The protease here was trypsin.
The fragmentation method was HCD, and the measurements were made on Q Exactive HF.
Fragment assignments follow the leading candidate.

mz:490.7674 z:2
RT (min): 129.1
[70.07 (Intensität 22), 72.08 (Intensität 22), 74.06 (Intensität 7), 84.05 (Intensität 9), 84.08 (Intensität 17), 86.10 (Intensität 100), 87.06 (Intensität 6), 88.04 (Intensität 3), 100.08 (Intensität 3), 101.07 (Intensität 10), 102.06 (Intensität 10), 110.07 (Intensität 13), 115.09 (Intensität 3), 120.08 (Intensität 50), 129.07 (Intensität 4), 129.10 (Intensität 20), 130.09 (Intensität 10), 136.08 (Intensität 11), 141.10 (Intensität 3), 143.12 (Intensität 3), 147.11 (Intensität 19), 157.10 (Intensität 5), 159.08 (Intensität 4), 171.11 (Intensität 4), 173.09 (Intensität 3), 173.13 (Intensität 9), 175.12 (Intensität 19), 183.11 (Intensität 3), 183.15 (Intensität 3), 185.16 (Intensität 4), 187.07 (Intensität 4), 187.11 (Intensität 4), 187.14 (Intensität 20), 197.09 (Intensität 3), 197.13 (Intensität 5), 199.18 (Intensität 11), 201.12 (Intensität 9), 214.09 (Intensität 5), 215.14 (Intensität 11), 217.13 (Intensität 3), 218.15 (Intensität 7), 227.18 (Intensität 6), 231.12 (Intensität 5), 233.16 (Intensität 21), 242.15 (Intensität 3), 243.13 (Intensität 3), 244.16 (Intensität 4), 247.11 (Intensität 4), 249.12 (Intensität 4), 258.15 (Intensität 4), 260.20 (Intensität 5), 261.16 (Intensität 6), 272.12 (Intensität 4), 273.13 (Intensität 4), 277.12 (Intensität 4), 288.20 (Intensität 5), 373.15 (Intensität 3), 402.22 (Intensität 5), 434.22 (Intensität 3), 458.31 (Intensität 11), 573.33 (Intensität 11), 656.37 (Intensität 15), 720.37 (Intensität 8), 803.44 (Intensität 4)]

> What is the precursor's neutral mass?
979.520 Da, where the mass equals 2 times (m/z − 1.00728).

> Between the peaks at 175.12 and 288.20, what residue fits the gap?
Measured gap 113.08 versus residue mass 113.08: a match to leucine or isoleucine (L/I).

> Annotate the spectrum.
m/z 175.12: y1
m/z 288.20: y2
m/z 458.31: y4
m/z 573.33: y5
m/z 720.37: y6
m/z 434.22: y7^2
m/z 261.16: b2
m/z 656.37: y6-64
m/z 803.44: y7-64
m/z 402.22: y7-64^2
m/z 233.16: a2
m/z 86.10: Imm-L/I
m/z 88.04: Imm-D
m/z 120.08: Imm-F

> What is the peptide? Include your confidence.
LFM(+15.99)DGLIR [very high, 99%]

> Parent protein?
mRNA-capping enzyme (cel-1, Q17607, Caenorhabditis elegans), residues 249 to 256.